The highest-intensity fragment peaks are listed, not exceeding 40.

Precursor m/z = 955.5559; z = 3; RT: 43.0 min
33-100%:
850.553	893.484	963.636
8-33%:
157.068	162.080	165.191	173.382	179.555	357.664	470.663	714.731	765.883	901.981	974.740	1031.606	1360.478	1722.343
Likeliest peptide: VIIAGAGGAAHLPGMIASNTVLPVIGVPIR (60%); else another sequence or form (40%)
Peaks accounted for: 850.553 y8; 963.636 y9; 893.484 b20-NH3^2+; 901.981 b20^2+; 1031.606 b12

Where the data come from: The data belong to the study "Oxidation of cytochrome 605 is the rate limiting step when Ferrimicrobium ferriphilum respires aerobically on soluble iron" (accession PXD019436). The sample analysed here came from Ferrimicrobium acidiphilum DSM 19497. Conditions of this sample: strain: DSM 19497; material: cells. Enzyme used for proteolysis: trypsin. Recorded with HCD fragmentation (instrument: Orbitrap Fusion).